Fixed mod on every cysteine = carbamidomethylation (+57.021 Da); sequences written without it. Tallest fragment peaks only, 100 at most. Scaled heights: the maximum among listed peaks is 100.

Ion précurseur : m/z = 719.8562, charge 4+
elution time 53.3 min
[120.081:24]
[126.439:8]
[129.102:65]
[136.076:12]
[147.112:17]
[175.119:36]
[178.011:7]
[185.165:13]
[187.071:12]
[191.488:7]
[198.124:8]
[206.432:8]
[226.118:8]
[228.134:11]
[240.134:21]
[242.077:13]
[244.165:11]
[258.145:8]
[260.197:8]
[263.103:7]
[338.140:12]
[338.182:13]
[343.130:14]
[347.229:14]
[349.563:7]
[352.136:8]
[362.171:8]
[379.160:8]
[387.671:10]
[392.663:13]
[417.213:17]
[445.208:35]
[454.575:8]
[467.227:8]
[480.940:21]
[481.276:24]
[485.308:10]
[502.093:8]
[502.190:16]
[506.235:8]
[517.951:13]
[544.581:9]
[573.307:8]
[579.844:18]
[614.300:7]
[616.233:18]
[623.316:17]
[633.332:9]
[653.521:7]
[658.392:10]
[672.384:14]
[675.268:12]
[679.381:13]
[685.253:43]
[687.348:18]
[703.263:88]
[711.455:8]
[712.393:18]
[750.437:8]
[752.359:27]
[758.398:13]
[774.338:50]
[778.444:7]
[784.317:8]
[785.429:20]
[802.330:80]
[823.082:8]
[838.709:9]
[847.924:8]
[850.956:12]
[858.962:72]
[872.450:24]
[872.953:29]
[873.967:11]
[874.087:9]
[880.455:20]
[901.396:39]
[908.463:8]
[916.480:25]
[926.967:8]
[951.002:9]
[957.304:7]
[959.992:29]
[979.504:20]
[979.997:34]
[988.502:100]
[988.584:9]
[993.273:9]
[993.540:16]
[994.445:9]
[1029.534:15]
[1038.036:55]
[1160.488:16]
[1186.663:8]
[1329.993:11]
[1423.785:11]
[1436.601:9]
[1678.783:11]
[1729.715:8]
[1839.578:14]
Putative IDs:
- DRDDNSVVGSDFEPWTNKRGEILAR (very strong, 99%)
PTMs: none; Elemental formula: C122H190N38O43; Calculated monoisotopic mass: 2875.3849 Da; Error: +3.7 ppm; Share of listed intensity explained: 55%; Bond coverage: 14 of 24; Protein: VPS35 endosomal protein-sorting factor-like (VPS35L, Q7Z3J2); Location: 103-127; Neutral mass: 2875.396 Da; Stretches of unproven order: D1-D3, W15-R19, G20-A24
Peaks accounted for: immonium F = 120.081 | y1 = 175.119 | int GE = 187.071 | int DF = 263.103 | b6-18^2+ = 343.130 | b6^2+ = 352.136 | b7-18^2+ = 392.663 | y12^3+ = 480.940 | y12^3+ 13C = 481.276 | b4 = 502.190 | b5 = 616.233 | y22^4+ = 623.316 | y6 = 658.392 | y11^2+ = 672.384 | a6 = 675.268 | b6-18 = 685.253 | b6 = 703.263 | y12-17^2+ = 712.393 | a7 = 774.338 | b7-18 = 784.317 | y13^2+ = 785.429 | b7 = 802.330 | y14^2+ = 858.962 | b8 = 901.396 | y15^2+ = 916.480 | y16^2+ = 959.992 | y17-18^2+ = 979.504 | y17-17^2+ = 979.997 | y17^2+ = 988.502 | y18-17^2+ = 1029.534 | y18^2+ = 1038.036 | b11 = 1160.488 | y12-17 = 1423.785 | b13 = 1436.601

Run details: The biological material was derived from Homo sapiens. Conditions of this sample: clinical group: histologically normal; time: fetal; material: ovary; extract: basic reversed-phase peptide fractionation; method: basic reversed-phase fractionation, LTQ Orbitrap Elite; fraction: 09. Cleavage enzyme: trypsin. MS/MS fragmentation: HCD.